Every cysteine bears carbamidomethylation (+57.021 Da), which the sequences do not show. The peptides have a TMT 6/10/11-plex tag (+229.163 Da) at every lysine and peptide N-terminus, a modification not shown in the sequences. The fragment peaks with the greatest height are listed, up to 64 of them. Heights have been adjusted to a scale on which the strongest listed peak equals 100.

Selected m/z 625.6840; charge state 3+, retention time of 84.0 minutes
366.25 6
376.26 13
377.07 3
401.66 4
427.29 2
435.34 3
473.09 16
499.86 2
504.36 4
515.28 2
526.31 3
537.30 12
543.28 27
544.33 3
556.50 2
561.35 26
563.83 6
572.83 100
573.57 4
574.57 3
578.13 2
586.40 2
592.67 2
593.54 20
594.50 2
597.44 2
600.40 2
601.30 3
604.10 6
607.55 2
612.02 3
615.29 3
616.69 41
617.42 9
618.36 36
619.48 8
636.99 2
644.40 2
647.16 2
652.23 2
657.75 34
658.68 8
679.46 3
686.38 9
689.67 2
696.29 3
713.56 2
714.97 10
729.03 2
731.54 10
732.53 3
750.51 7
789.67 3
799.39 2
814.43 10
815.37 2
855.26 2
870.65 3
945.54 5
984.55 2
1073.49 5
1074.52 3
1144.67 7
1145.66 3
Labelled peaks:
| m/z | ion |
|---|---|
| 376.26 | y1 +K |
| 504.36 | y2 +Q |
| 561.35 | y3 +G |
| 618.36 | y4 +G |
| 731.54 | y5 +I |
| 366.25 | y5²⁺ |
| 401.66 | y6²⁺ +A |
| 814.43 | b5 |
| 945.54 | b6 +M |
| 473.09 | b6²⁺ |
| 1073.49 | b7 +Q |
| 537.30 | b7²⁺ |
| 1144.67 | b8 +A |
| 572.83 | b8²⁺ |
| 657.75 | b10²⁺ +IG |
| 686.38 | b11²⁺ +G |
| 750.51 | b12²⁺ +Q |
| 543.28 | y3-H2O |
| 600.40 | y4-H2O |
| 601.30 | y4-NH3 |
| 563.83 | b8-H2O²⁺ |
| 377.07 | y1 iso1 |
| 619.48 | y4 iso1 |
| 732.53 | y5 iso1 |
| 815.37 | b5 iso1 |
| 1074.52 | b7 iso1 |
| 1145.66 | b8 iso1 |
Best hit: VIDQEMQAIGGQK
Match confidence: 99%
Also possible: n/a
Molecular formula: C75[13C]8H141N19[15N]2O25S; Monoisotopic mass: 1874.0337 Da; Matched intensity: 69%; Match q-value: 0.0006; Source protein: Probable proline--tRNA ligase, mitochondrial (PARS2, Q7L3T8); Species: Homo sapiens; Observed mass: 1874.030 Da; Stretches of unproven order: V1-E5

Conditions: The sample was obtained from Homo sapiens. The sample: fraction: 2. The proteins had been digested by trypsin. Recorded with CID fragmentation (instrument: Orbitrap Fusion Lumos). The fragment scans are low resolution (about ±0.5 m/z).